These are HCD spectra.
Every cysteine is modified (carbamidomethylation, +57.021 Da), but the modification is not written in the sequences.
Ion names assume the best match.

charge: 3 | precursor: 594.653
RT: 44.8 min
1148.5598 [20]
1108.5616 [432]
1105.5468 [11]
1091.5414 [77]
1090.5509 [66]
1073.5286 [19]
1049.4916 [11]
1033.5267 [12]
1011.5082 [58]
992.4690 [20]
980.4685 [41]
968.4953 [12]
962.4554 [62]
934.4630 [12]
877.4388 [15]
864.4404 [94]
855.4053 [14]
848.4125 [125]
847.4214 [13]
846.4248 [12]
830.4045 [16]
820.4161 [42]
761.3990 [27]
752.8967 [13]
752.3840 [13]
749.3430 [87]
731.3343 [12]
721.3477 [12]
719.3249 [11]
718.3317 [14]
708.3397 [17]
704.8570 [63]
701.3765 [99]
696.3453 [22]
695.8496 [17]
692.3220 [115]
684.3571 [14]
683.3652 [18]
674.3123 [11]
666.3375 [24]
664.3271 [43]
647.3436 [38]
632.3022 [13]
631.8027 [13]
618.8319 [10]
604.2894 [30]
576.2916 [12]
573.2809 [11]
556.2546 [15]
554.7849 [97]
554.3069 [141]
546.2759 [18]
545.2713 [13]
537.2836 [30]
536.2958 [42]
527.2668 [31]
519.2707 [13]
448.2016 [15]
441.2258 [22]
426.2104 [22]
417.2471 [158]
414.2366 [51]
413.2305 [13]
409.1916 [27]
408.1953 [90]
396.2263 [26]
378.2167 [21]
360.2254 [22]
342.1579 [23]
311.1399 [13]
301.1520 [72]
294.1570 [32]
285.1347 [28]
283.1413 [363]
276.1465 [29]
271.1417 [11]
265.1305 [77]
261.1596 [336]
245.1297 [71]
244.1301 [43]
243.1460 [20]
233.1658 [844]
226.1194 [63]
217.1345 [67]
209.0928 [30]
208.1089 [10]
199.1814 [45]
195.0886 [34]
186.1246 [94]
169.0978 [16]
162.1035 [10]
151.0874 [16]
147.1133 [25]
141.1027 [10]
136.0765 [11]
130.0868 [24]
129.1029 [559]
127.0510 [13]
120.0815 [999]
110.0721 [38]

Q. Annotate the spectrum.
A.
mz,ion
120.0815,imm(F)
233.1658,a2
129.1029,y1-H2O
1108.5616,y9
261.1596,b2
417.2471,y4
554.3069,y5
692.3220,internal PFYFH
701.3765,y6
554.7849,y9 2+
186.1246,internal GK
864.4404,y7
408.1953,internal PFY
749.3430,internal PFYFHG
1091.5414,y9-NH3
301.1520,internal N(deam)GK
245.1297,internal PF
217.1345,internal PF-CO
704.8570,y12 2+
1011.5082,y8
414.2366,internal IN(deam)GK
244.1301,y2-NH3
110.0721,imm(H)
647.3436,y11 2+
195.0886,internal HG
294.1570,internal HGV
537.2836,y5-NH3
285.1347,internal FH
761.3990,b13 2+
147.1133,y1
130.0868,y1-NH3
342.1579,internal FHG
696.3453,y12-NH3 2+
441.2258,internal FHGV
360.2254,y3
243.1460,y2-H2O
546.2759,y9-NH3 2+
448.2016,internal YFH
311.1399,internal FY
136.0765,imm(Y)
271.1417,internal GVN
618.8319,y10 2+

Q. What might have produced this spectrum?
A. FLIN(deam)GKPFYFHGVNK
Match confidence: 99%

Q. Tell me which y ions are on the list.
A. y1, y3, y4, y5, y6, y7, y8, y9, y10, y11 and y12.

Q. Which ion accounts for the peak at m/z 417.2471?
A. The signal at m/z 417.2471 is annotated y4: the last 4 residues (GVNK), charge 1+.

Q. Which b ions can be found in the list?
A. b2 and b13.

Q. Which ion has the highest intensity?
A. m/z 120.0815 is due to imm(F), that is, the immonium ion of phenylalanine.